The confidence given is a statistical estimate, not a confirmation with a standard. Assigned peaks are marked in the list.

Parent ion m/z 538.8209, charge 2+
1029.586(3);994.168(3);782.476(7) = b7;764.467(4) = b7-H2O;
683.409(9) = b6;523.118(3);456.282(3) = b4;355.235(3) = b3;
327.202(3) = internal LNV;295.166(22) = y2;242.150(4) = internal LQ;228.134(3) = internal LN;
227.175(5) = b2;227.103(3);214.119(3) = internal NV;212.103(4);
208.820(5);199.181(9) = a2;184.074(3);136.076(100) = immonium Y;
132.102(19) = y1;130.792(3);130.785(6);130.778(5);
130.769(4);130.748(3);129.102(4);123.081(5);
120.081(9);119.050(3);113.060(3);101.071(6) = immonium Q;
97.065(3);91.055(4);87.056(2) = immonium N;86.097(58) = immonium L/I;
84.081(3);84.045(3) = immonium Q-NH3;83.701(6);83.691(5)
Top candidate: ILQTLNVYL
Chance of being right: 90%
Alternative assignments: KDVLNLVYL (prob. 10%)
Different peptides fit this precursor.
Molecular formula: C51H85N11O14; Bond coverage: 6 of 8; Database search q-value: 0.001; Protein match: E3 ubiquitin-protein ligase RNF26 (RNF26, Q9BY78); Residues: 425-433; Taxon: Homo sapiens; Observed mass: 1075.627 Da

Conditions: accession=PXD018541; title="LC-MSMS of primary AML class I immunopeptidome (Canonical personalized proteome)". Sample origin: Homo sapiens. Sample conditions: material: leukemic blasts; clinical group: acute myeloid leukemia; extract: MHC class I peptides. The peptides under study were measured in the absence of a protease digestion step. The peptides were measured on Q Exactive HF.